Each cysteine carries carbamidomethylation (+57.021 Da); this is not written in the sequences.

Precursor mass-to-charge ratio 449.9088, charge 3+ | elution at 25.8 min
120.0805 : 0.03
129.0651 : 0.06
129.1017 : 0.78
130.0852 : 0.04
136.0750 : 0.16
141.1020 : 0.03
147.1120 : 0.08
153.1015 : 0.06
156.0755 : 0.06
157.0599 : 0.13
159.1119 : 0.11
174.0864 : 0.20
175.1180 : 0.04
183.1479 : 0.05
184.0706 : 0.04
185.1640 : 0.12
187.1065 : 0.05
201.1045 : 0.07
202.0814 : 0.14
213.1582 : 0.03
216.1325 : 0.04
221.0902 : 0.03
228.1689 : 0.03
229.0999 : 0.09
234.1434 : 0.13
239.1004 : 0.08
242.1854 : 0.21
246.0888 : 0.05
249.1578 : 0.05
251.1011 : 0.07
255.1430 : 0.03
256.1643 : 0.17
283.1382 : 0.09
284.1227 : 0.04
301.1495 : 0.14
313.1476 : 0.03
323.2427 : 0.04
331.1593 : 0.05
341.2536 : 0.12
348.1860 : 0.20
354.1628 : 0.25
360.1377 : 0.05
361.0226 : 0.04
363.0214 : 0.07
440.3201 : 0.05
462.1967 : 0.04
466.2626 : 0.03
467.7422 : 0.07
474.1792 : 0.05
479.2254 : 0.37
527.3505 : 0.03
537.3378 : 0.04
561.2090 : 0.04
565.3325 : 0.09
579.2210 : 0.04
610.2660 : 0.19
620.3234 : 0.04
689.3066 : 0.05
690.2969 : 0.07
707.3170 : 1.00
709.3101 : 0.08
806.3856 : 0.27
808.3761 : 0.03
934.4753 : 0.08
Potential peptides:
* NSVIKVPMMNSK 0.99
Modifications: none | Formula: C57H102N16O17S2 | Error: -0.3 ppm | Bond coverage: 10 of 11 | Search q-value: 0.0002 | Organism: Homo sapiens | Measured neutral mass: 1346.705 Da | Order not shown by the fragments: N1-S2
Explained peaks: 147.1120: y1 | 234.1434: y2 | 348.1860: y3 | 479.2254: y4 | 610.2660: y5 | 707.3170: y6 | 354.1628: y6 2+ | 806.3856: y7 | 934.4753: y8 | 467.7422: y8 2+ | 202.0814: b2 | 301.1495: b3 | 129.1017: y1-H2O | 130.0852: y1-NH3 | 216.1325: y2-H2O | 331.1593: y3-NH3 | 462.1967: y4-NH3 | 689.3066: y6-H2O | 690.2969: y6-NH3 | 184.0706: b2-H2O | 283.1382: b3-H2O | 284.1227: b3-NH3 | 174.0864: a2 | 159.1119: internal SV-CO | 185.1640: internal VI-CO | 187.1065: internal SV | 201.1045: internal PM-CO | 213.1582: internal VI | 228.1689: internal KV | 229.0999: internal PM | 242.1854: internal IK | 246.0888: internal MN | 341.2536: internal VIK | 360.1377: internal PMM | 440.3201: internal VIKV | 474.1792: internal PMMN | 561.2090: internal PMMNS

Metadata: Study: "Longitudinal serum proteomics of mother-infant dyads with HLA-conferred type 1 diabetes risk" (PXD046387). The sample is from Homo sapiens. Serum proteomes were profiled longitudinally in mother-infant dyads with HLA-conferred type 1 diabetes susceptibility, where infants were weaned to extensively hydrolyzed or regular infant formula. Maternal samples were taken in pregnancy, at delivery and postpartum, and infant samples from cord blood onward, to study feeding effects, dyad correlations and perinatal and age-related changes. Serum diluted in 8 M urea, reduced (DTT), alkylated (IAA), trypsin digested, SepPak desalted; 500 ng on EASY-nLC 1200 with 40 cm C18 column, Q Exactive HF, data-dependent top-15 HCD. Sample details: material: serum; clinical group: HLA-conferred type 1 diabetes risk; time: time of delivery. The digest was prepared with trypsin. Run on Q Exactive HF, fragmented with HCD.